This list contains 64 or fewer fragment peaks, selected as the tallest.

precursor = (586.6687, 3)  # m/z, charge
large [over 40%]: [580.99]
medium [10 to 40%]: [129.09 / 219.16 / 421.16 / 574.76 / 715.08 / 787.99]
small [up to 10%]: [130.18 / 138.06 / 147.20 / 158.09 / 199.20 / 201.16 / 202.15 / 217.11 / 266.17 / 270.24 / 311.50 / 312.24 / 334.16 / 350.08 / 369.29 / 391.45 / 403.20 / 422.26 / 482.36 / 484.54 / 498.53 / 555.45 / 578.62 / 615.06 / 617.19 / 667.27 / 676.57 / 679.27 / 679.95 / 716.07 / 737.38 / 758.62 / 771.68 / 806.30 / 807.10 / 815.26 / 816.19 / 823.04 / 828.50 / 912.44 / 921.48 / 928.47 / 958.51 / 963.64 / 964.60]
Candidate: ESIAEHKPHIDKILK
Confidence in the match: almost certain
Modified residues: none; Share of listed intensity explained: 45%; Bonds covered: 7 of 14; From protein: Microtubule-actin cross-linking factor 1, isoforms 6/7 (Macf1, Q69ZZ9); Location: 1750-1764
Peak labels: 147.20 -> y1; 963.64 -> y8; 482.36 -> y8++; 615.06 -> y10++; 715.08 -> y12++; 771.68 -> y13++; 815.26 -> y14++; 217.11 -> b2; 667.27 -> b6; 334.16 -> b6++; 129.09 -> y1-H2O; 312.24 -> b3-H2O; 580.99 -> precursor-H2O+++; 964.60 -> y8 isotope

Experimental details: The biological material was derived from Mus musculus. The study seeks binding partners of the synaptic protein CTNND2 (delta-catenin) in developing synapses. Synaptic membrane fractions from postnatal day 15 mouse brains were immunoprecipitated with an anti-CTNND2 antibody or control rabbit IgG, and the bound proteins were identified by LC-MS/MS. Recorded for this sample: strain: Swiss; material: brain synaptic membrane fraction; time: postnatal day 15. Digestion of the proteins employed trypsin. How were the spectra acquired? On Orbitrap Fusion, using HCD. Low-resolution MS/MS; allow 0.5 m/z on fragment masses.